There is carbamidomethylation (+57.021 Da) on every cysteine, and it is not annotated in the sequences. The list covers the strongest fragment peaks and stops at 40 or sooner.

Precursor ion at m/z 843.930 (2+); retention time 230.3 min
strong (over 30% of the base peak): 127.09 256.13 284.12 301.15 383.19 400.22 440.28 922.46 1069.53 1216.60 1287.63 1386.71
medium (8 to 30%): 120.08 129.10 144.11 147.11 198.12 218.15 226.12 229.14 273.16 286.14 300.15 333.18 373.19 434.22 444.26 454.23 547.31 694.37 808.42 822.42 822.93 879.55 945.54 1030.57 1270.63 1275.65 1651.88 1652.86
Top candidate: [+43.0058]-KEVAFFNNFLTDAK
ID confidence: very strong
Mods: carbamylation on the N-terminus | Elemental formula: C78H115N19O23 | Backbone bonds with an ion: 12 of 13 | Precursor neutral mass: 1685.845 Da | Order not shown by the fragments: K1-E2
What each peak is: 147.11 = y1+, 218.15 = y2+, 333.18 = y3+, 434.22 = y4+, 547.31 = y5+, 694.37 = y6+, 808.42 = y7+, 922.46 = y8+, 1069.53 = y9+, 1216.60 = y10+, 1287.63 = y11+, 1386.71 = y12+, 301.15 = b2+, 400.22 = b3+, 129.10 = y1-H2O+, 284.12 = b2-NH3+, 383.19 = b3-NH3+, 454.23 = b4-NH3+, 144.11 = a1+, 273.16 = a2+, 300.15 = internal EVA, 120.08 = imm F

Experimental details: The analysed material came from Homo sapiens. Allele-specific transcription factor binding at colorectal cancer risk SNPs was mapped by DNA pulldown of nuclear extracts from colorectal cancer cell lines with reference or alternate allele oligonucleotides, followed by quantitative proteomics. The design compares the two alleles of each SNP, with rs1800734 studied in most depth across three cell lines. Experimental condition: strain: LoVo. The sample was digested using trypsin. The fragments were produced by HCD.